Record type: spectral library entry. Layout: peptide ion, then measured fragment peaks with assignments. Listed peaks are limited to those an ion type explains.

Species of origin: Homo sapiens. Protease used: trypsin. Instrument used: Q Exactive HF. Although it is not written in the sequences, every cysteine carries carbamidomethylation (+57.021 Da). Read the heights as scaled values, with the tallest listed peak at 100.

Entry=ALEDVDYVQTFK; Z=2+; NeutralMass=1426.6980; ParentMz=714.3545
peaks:
120.08=5 (imm(F)), 129.10=29 (y(1)-H2O), 130.09=5 (y(1)-NH3), 136.08=47 (imm(Y)), 147.11=21 (y(1)),
157.13=100 (a(2)), 185.13=52 (b(2)), 187.11=5 (internal-DV-CO), 212.10=4 (internal-QT-H2O), 215.10=5 (internal-DV),
215.14=8 (internal-LE-CO), 230.11=5 (internal-QT), 243.13=8 (internal-LE), 245.08=8 (internal-ED), 251.10=8 (internal-DY-CO),
279.10=17 (internal-DY), 358.16=4 (internal-LED), 378.17=8 (internal-VDY), 395.23=19 (y(3)), 429.19=7 (b(4)),
505.28=17 (y(4)-H2O), 506.26=7 (y(4)-NH3), 523.29=18 (y(4)), 622.36=18 (y(5)), 785.42=23 (y(6)),
900.44=37 (y(7)), 999.50=9 (y(8)), 1114.53=7 (y(9)), 1243.58=8 (y(10))
END
Conf.: very strong, 99%